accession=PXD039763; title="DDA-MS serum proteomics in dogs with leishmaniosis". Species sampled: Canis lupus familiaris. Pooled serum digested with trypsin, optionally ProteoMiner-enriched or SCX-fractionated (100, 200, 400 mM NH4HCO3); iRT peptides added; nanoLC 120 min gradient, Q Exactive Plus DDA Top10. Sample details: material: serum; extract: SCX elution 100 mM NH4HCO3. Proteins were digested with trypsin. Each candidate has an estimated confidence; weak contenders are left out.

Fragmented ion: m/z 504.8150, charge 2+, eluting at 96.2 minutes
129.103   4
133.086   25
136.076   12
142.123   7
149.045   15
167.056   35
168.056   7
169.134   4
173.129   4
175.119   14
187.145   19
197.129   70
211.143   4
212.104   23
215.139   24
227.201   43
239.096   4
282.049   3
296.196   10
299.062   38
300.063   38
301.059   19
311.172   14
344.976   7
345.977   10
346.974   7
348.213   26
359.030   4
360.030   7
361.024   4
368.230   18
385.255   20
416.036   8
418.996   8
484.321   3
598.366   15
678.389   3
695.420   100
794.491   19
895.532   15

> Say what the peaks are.
y_1 (175.119), y_3 (385.255), y_4 (484.321), y_5 (598.366), y_6 (695.420), y_6++ (348.213), y_7 (794.491), y_8 (895.532), b_2 (215.139), y_3-NH3 (368.230), y_6-NH3 (678.389), b_2-H2O (197.129), b_3-H2O (296.196), a_2 (187.145), PI internal (211.143), PN internal (212.104), VPN internal (311.172)

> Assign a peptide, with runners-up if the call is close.
ITVPNVPIR - almost certain

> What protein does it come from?
Adiponectin D (ADIPOQ, A0A0B4J198), residues 132 to 140 (other genes whose proteins hold it: 1).

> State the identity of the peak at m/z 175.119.
The ion y_1 accounts for m/z 175.119: the last residue (R), charge 1+.

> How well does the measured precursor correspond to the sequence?
The computed m/z is 504.8137; the error is therefore +2.7 ppm.